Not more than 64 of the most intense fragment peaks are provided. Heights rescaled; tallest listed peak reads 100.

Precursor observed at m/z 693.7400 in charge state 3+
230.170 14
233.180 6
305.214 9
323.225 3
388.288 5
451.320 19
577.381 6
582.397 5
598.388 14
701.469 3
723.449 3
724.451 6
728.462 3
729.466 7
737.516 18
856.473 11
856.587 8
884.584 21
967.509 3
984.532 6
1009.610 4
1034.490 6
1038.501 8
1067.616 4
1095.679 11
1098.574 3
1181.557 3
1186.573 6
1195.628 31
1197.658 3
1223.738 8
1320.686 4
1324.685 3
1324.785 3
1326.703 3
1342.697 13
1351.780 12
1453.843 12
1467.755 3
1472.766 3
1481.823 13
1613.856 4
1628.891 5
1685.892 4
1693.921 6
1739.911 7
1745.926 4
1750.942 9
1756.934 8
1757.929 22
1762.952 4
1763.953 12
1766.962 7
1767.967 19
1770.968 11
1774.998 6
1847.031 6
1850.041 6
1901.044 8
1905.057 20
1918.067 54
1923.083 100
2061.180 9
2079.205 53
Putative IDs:
1. [+304.2071]-K[+304.2071]FPNQEEFK[+304.2071]: 0.99
PTMs: a TMTpro tag on the N-terminus, a TMTpro tag on K1 and a TMTpro tag on K9
Calculated monoisotopic mass: 2078.1982 Da
Mass error: -0.0 ppm
Share of listed intensity explained: 35%
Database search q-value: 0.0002
Precursor neutral mass: 2078.198 Da
Residues the ladder does not order: none
Peak identities:
* 305.214 = intact tag
* 451.320 = y1
* 598.388 = y2
* 737.516 = b1
* 856.473 = y4
* 856.587 = a2
* 884.584 = b2
* 967.509 = y5-NH3
* 984.532 = y5
* 1095.679 = b4
* 1098.574 = y6
* 1195.628 = y7
* 1223.738 = b5
* 1324.685 = y8-H2O
* 1342.697 = y8
* 1481.823 = b7
* 1628.891 = b8
* 2079.205 = p

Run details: The sample material stems from Rattus norvegicus. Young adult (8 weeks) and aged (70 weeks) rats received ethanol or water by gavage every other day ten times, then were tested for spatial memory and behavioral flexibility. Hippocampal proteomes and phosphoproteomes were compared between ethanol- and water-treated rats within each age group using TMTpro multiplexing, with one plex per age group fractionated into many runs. Conditions of this sample: material: hippocampus; time: young adult (8 weeks old at start); tmt mix: ethanol gavage and water gavage rats; fraction: 10. Proteolysis was carried out with trypsin. What were the spectra measured on? Q Exactive HF.